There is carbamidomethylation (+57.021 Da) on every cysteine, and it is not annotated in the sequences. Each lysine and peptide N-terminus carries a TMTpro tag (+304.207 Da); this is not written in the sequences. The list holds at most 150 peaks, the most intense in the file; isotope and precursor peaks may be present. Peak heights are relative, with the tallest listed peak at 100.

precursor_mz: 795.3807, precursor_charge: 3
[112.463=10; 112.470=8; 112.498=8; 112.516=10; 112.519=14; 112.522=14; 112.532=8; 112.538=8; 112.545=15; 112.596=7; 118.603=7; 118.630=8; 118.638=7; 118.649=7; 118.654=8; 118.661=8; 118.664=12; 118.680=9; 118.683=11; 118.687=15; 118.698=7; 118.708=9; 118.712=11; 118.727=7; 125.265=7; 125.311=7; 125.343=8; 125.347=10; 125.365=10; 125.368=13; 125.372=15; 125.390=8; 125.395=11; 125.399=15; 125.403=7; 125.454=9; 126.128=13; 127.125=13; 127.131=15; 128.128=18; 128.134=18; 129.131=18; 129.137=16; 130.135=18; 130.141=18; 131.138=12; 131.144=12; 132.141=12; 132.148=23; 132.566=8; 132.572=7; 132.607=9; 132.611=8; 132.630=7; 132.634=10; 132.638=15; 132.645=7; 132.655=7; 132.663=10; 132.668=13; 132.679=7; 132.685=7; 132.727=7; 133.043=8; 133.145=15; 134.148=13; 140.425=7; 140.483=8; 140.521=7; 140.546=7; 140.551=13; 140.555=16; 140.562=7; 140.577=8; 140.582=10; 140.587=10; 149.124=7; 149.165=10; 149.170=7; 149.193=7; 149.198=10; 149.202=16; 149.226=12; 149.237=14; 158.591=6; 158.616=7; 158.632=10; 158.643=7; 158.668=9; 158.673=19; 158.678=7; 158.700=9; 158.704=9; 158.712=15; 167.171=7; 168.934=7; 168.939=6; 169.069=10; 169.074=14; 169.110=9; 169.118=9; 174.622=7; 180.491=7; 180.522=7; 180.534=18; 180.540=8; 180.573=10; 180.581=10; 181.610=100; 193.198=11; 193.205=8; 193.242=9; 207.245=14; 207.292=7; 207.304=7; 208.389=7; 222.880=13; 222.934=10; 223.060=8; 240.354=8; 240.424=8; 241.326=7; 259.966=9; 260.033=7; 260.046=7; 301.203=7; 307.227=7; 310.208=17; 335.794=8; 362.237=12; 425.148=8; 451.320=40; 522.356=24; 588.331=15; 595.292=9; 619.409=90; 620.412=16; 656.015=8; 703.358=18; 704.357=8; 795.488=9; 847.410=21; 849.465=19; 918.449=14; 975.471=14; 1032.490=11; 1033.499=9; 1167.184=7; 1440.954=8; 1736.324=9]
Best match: GPEDSGAGGTGCGGADDPAK - 99%
Mass error: -0.2 ppm | Matched intensity: 32% | Cleavages seen: 11 of 19 | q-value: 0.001 | Source protein: Pituitary homeobox 1 (PITX1, P78337) | Position in protein: 66-85 | Observed mass: 2383.120 Da | Residues whose order the peaks leave open: P2-E3, S5-G6, T10-A15
Interpreted peaks: 126.13: reporter ion, 127.13: reporter ion, 127.13: reporter ion, 128.13: reporter ion, 128.13: reporter ion, 129.13: reporter ion, 129.14: reporter ion, 130.14: reporter ion, 130.14: reporter ion, 131.14: reporter ion, 131.14: reporter ion, 132.14: reporter ion, 132.15: reporter ion, 133.04: imm(C(cam)), 133.15: reporter ion, 134.15: reporter ion, 310.21: y3++, 362.24: b1, 451.32: y1, 522.36: y2, 588.33: b3, 619.41: y3, 620.41: y3 isotope, 703.36: b4, 704.36: b4 isotope, 847.41: b6, 849.47: y5, 918.45: b7, 975.47: b8, 1032.49: b9, 1033.50: b9 isotope

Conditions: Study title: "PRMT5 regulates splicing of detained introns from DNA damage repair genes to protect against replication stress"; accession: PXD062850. Sample species: Homo sapiens. Experimental condition: material: Merkel cell carcinoma cells. Digestion: trypsin. Precursors were fragmented using HCD; instrument: Orbitrap Eclipse.